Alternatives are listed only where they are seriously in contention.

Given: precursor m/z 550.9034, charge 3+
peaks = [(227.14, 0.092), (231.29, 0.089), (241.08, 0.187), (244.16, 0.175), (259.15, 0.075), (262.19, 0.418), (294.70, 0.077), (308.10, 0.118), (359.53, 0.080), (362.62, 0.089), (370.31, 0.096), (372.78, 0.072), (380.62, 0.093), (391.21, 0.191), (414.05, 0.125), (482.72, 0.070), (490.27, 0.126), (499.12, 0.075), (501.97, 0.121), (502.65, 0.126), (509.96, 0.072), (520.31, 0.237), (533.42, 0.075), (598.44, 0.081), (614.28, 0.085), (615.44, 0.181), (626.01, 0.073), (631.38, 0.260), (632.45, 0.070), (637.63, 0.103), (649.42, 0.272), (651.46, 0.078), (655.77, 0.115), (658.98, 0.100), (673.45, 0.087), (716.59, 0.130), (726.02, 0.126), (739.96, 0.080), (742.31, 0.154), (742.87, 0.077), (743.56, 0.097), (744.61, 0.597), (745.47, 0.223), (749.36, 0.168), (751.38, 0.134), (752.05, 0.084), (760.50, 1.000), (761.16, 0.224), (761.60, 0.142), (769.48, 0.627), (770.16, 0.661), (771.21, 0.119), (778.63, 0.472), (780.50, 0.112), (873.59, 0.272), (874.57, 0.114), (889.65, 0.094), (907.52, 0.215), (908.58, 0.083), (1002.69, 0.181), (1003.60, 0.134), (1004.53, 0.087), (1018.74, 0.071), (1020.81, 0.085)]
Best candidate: ISREEEEEEEEDK - confident
Modified residues: none | Calculated monoisotopic mass: 1649.6904 Da | Mass error: -1.2 ppm | Matched intensity: 43% | Neutral mass: 1649.688 Da
Fragment matches: 262.19 (y2) | 391.21 (y3) | 520.31 (y4) | 649.42 (y5) | 778.63 (y6) | 907.52 (y7) | 726.02 (y11²⁺) | 769.48 (y12²⁺) | 615.44 (b5) | 744.61 (b6) | 372.78 (b6²⁺) | 873.59 (b7) | 1002.69 (b8) | 501.97 (b8²⁺) | 509.96 (y8-H2O²⁺) | 598.44 (b5-NH3) | 745.47 (b6 13C) | 874.57 (b7 13C) | 908.58 (y7 13C) | 1003.60 (b8 13C)

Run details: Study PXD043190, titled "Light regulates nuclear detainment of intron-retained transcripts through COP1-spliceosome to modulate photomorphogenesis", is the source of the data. Material from Arabidopsis thaliana was analysed. The sample: genotype: DCS4 overexpression (Flag tag); treatment: immunoprecipitation bait DCS4 (Flag tag). Enzyme used for proteolysis: trypsin. Instrument: Orbitrap Fusion; fragmentation: HCD. MS2 resolution: low (0.5 m/z tolerance).